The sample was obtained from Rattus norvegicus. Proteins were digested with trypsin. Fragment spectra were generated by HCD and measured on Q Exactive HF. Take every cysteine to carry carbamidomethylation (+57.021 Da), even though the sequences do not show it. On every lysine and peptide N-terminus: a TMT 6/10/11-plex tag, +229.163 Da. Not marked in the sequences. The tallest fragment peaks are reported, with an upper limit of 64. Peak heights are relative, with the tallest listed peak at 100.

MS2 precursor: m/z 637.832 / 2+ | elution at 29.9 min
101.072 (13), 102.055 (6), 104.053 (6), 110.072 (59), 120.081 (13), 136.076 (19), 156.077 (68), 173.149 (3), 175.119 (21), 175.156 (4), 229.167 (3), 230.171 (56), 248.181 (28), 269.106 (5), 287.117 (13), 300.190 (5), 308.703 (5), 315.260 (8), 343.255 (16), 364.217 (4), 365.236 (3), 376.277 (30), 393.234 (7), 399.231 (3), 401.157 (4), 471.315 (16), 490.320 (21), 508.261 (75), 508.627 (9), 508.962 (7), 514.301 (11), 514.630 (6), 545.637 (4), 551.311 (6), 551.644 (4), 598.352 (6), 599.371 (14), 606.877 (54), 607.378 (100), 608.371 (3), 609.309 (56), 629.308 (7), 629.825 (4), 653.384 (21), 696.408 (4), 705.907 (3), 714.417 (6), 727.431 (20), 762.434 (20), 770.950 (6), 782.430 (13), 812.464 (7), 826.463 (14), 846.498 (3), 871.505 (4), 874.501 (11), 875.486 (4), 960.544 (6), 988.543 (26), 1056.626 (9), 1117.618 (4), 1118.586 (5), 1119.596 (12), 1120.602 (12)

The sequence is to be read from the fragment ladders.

Charge 2+ and m/z 637.832 put the neutral mass of the precursor at 1273.649 Da.

From a start of water plus a proton (19.018), the y ions read from the C-terminal end:
y1 156.077: +137.059 = H
y2 287.117: +131.040 = M
y3 401.157: +114.040 = N
Last y -> MH+ (whole peptide): 873.50 = an unresolved gap

b series read N-terminus first; origin at a proton (1.007):
b1 343.255: +342.248 = L/I with the terminal +229.16
b2 471.315: +128.060 = Q
b3 599.371: +128.056 = Q
b4 727.431: +128.060 = Q
b5 874.501: +147.070 = F
b6 988.543: +114.042 = N
From the final b ion to the whole peptide (MH+ minus water): 268.10 = possibly H + M (order not shown)

This spectrum was matched to LQQQFNMH, which has a computed mass of 1273.644 Da. Telling L from I takes more than these masses.

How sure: high
Peaks accounted for: [(156.077, "y1"), (110.072, "immonium H"), (230.171, "whole tag"), (988.543, "b6"), (727.431, "b4"), (471.315, "b2"), (343.255, "b1"), (599.371, "b3"), (101.072, "immonium Q"), (120.081, "immonium F"), (287.117, "y2"), (874.501, "b5"), (315.260, "a1"), (104.053, "immonium M"), (960.544, "a6"), (269.106, "y2-H2O"), (401.157, "y3")]